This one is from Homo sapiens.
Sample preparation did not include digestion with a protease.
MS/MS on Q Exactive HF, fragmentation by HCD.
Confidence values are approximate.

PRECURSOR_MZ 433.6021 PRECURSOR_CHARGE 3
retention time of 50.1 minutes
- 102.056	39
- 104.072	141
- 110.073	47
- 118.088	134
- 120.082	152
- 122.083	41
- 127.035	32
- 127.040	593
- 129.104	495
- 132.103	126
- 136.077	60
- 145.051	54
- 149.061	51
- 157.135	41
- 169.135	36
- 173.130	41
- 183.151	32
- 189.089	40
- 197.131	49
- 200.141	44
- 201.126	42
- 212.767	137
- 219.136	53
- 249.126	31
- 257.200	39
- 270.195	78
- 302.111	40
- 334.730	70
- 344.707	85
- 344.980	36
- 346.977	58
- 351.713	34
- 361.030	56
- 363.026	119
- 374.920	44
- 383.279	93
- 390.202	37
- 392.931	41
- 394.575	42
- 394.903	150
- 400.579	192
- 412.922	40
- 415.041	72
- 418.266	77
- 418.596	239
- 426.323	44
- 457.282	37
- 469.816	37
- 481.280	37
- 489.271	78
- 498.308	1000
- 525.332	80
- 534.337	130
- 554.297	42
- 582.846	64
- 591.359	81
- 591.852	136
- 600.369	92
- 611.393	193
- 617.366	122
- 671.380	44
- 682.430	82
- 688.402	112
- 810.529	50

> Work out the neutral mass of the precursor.
Computed: 1297.784 Da. Method: (m/z − 1.00728) × 3.

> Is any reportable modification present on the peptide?
Negative.

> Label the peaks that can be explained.
102.056 [E immonium]; 118.088 [y1]; 270.195 [b2]; 344.707 [y6++]; 383.279 [b3]; 457.282 [internal-AKKE]; 469.816 [b8++]; 481.280 [b4-NH3]; 489.271 [y4]; 498.308 [b4]; 525.332 [b9-H2O++]; 534.337 [b9++]; 582.846 [b10-NH3++]; 591.359 [b10++]; 611.393 [b5]; 617.366 [y5]; 671.380 [y6-NH3]; 682.430 [b6]; 688.402 [y6]; 810.529 [b7]

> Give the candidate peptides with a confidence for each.
RLLDIAKKENV
Reliability: very high, 99%